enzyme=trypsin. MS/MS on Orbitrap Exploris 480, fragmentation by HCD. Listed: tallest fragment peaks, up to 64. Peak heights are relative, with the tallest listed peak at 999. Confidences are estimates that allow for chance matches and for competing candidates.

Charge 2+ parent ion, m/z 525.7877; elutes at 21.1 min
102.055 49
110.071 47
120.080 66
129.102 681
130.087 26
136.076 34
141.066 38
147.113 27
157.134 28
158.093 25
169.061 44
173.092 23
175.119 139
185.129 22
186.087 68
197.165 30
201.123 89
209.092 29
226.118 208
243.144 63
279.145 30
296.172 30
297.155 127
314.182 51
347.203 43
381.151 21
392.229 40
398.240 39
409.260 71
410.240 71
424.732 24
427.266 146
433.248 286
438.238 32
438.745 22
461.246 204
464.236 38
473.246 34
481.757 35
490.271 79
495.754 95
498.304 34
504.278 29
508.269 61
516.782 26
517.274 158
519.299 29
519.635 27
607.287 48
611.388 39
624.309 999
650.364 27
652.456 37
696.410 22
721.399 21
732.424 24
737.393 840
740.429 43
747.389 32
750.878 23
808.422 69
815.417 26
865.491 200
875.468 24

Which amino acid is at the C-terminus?
R = arginine.

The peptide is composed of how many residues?
The peptide is 9 residues long.

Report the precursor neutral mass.
1049.561 Da, where the mass equals 2 times (m/z − 1.00728).

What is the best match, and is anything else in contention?
ANKLYNATR 99%

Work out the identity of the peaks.
ion	m/z
y5	624.309
y6	737.393
y7 2+	433.248
y4	461.246
y7	865.491
prec-NH3 2+	517.274
b4	427.266
y1	175.119
b3-NH3	297.155
y8 2+	490.271
b4-NH3	410.240
b2	186.087
internal-NK	243.144
b3	314.182
y5-NH3	607.287
b2-NH3	169.061
y3	347.203
y8-NH3 2+	481.757
immonium Y	136.076
b3-H2O	296.172
prec-H2O 2+	516.782
a2	158.093
y7-NH3 2+	424.732
internal-AT	173.092